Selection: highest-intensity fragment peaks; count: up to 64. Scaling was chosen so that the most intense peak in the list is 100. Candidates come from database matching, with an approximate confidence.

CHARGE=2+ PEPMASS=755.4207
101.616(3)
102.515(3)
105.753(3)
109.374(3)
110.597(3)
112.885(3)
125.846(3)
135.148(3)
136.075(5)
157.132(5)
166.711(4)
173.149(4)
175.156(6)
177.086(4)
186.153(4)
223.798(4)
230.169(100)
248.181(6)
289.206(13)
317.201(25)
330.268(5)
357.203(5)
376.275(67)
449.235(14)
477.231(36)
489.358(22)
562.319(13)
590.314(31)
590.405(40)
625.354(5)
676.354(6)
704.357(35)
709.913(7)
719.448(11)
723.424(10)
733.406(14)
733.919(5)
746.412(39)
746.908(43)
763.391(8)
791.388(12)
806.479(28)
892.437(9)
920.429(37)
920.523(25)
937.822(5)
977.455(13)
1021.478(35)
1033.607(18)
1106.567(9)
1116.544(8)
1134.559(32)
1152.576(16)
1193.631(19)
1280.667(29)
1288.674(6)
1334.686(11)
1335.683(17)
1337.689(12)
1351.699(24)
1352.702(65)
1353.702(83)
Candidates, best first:
1. [+229.1629]-SC[+57.0215]LNSETLK[+229.1629] (prob. 0.99)
Theoretical neutral mass: 1508.8274 Da
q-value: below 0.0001
Protein match: X-prolyl aminopeptidase 2 (XPNPEP2, A0ABI7W527)
Position in protein: 281-289
Taxon: Felis catus
Observed mass: 1508.827 Da
Residues the ladder does not order: none
Explained peaks:
| m/z | ion |
|---|---|
| 376.275 | y1+ |
| 489.358 | y2+ |
| 590.405 | y3+ |
| 719.448 | y4+ |
| 806.479 | y5+ |
| 920.523 | y6+ |
| 1033.607 | y7+ |
| 1193.631 | y8+ |
| 317.201 | b1+ |
| 477.231 | b2+ |
| 590.314 | b3+ |
| 704.357 | b4+ |
| 791.388 | b5+ |
| 920.429 | b6+ |
| 1021.478 | b7+ |
| 1134.559 | b8+ |
| 1116.544 | b8-H2O+ |
| 289.206 | a1+ |
| 449.235 | a2+ |
| 562.319 | a3+ |
| 763.391 | a5+ |
| 892.437 | a6+ |
| 1106.567 | a8+ |
| 746.412 | prec-H2O++ |
| 746.908 | prec-NH3++ |
| 230.169 | tag ion |

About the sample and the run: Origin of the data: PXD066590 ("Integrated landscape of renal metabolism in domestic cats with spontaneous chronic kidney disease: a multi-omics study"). Sample organism: Felis catus. Conditions of this sample: material: kidney cortex. Cleaved with trypsin. What were the spectra measured on? Orbitrap Fusion Lumos.